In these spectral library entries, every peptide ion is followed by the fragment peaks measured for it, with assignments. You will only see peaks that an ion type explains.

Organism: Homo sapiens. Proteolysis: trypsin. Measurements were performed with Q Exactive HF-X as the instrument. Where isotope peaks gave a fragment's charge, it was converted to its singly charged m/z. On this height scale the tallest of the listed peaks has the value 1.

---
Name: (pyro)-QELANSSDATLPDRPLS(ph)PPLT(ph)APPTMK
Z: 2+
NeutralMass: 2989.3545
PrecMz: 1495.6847
peakList:
  - [573.307, 1.000, "y5"]
  - [1034.571, 0.730, "y10-H3PO4"]
  - [1760.854, 0.707, "b17-H3PO4"]
  - [1132.548, 0.357, "y10"]
  - [644.347, 0.217, "y6"]
  - [2320.091, 0.138, "b22-H3PO4"]
  - [1779.876, 0.136, "y16-H3PO4"]
  - [555.296, 0.134, "y5-H2O"]
  - [2065.039, 0.134, "y19-H3PO4"]
  - [2249.031, 0.104, "b21-H3PO4"]
  - [1691.829, 0.102, "b16"]
  - [890.447, 0.102, "y16-H3PO4^2"]
  - [626.282, 0.092, "b6"]
  - [727.380, 0.092, "y7-H3PO4"]
  - [1481.696, 0.076, "b14"]
  - [1095.509, 0.075, "b11-H2O"]
  - [1114.538, 0.073, "y10-H2O"]
  - [539.249, 0.062, "b5"]
  - [982.417, 0.061, "b10-H2O"]
  - [476.251, 0.061, "y4"]
  - [425.207, 0.054, "b4"]
  - [278.154, 0.051, "y2"]
  - [296.161, 0.042, "int(PPT)"]
  - [1413.642, 0.041, "b26-H2O^2"]
P(correct): 99%